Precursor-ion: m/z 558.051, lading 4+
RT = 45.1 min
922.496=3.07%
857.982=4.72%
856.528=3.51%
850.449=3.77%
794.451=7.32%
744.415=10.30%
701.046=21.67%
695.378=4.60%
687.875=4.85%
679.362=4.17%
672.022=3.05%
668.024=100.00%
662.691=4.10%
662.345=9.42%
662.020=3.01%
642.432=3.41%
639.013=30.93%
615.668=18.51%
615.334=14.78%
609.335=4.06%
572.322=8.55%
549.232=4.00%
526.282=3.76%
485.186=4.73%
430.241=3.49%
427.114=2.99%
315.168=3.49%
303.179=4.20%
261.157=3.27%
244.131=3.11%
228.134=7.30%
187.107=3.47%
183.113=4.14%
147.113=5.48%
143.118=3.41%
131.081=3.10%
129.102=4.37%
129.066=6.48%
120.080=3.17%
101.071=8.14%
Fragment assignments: y2 (303.179) | y11²⁺ (687.875) | y12²⁺ (744.415) | y14²⁺ (857.982) | y14³⁺ (572.322) | y15²⁺ (922.496) | y15³⁺ (615.334) | y16³⁺ (639.013) | y17³⁺ (668.024) | y18³⁺ (701.046) | b2 (129.066) | b3 (228.134) | b4 (315.168) | y11-NH3²⁺ (679.362) | a2 (101.071) | internal VS (187.107) | Imm-F (120.080) | y15³⁺ 13C (615.668)
ID: GAVSAEQVIAGFNRLRQEQR
Estimated confidence: 90%
Monoisotopic mass: 2228.1774 Da
Backbone bonds with an ion: 8 of 19
Protein's organism: Homo sapiens
Observed mass: 2228.175 Da
Order taken from the database: G1-A2, Q7-V8, A10-E18, Q19-R20

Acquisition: Source organism: Homo sapiens. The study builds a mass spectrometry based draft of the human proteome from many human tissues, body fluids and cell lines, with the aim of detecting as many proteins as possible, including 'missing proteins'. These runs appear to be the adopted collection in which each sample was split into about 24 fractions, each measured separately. Enzymatic digestion was performed using trypsin. The fragments were produced by HCD.